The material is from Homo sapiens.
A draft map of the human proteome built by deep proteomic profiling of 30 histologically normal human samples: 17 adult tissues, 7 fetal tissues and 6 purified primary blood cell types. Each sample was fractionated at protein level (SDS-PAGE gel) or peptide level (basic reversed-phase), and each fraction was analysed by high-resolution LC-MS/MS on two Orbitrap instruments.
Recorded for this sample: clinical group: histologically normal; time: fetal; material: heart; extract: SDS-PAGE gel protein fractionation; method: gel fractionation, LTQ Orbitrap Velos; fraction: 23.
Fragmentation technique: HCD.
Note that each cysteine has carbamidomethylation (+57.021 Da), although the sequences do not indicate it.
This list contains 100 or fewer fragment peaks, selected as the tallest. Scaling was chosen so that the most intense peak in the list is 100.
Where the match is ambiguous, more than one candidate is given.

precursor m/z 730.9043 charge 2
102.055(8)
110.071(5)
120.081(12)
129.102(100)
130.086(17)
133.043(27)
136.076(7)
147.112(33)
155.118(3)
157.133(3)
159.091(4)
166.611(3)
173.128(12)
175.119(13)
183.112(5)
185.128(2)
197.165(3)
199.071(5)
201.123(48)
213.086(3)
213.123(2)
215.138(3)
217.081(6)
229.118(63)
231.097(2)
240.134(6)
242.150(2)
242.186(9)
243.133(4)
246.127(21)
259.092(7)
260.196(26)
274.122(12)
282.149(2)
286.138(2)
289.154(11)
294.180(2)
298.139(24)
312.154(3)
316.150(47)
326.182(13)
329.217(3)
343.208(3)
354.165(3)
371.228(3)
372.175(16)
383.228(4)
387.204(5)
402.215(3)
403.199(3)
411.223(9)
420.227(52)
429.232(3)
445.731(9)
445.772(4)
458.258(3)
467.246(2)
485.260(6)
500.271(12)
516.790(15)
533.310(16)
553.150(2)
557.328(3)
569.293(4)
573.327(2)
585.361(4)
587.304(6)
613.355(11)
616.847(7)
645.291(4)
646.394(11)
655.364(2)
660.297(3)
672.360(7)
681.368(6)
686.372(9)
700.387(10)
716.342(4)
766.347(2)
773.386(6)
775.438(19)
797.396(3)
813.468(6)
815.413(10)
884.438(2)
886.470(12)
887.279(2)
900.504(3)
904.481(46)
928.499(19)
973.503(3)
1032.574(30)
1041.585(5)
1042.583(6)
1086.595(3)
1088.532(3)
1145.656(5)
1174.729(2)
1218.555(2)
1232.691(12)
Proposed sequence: VQ[Deamidated]SLKEELLCLK
P(correct): 99%
Mods: deamidation on Q2 | Molecular formula: C64H113N15O21S | Calculated mass: 1459.7956 Da | Explained intensity: 79% | Backbone bonds with an ion: 11 of 11 | From protein: Keratin, type I cytoskeletal 39 (KRT39, Q6A163) | Position in protein: 220-231 | Precursor neutral mass: 1459.794 Da
Peak labels:
y1-H2O: 129.102
b2: 229.118
y3: 420.227
a2: 201.123
b3: 316.150
y7: 904.481
y1: 147.112
y8: 1032.574
imm C(cam): 133.043
y2: 260.196
b3-H2O: 298.139
internal-LC-CO: 246.127
y6: 775.438
b8: 928.499
y1-NH3: 130.086
y4: 533.310
internal-EEL: 372.175
y8(2+): 516.790
y7-H2O: 886.470
internal-LC: 274.122
y10: 1232.691
internal-LKEE: 500.271
y5: 646.394
b7: 815.413
y2-H2O: 242.186
b6: 686.372
b4-H2O: 411.223
imm E: 102.055
internal-EE: 259.092
y11-H2O(2+): 672.360
y10(2+): 616.847
internal-Q[Deamidated]S: 217.081
b9 iso1: 1042.583
y11(2+): 681.368
internal-EELL: 485.260
internal-LLC: 387.204
y9: 1145.656
internal-Q[Deamidated]S-H2O: 199.071
b9: 1041.585
internal-EL: 243.133
internal-Q[Deamidated]SLK: 458.258
b4: 429.232
a8: 900.504
y3-H2O: 402.215
internal-EL-CO: 215.138
y3-NH3: 403.199
b5: 557.328
internal-SLK: 329.217
b7-H2O: 797.396
internal-LKE: 371.228
internal-EEL-H2O: 354.165
y9(2+): 573.327
internal-EE-CO: 231.097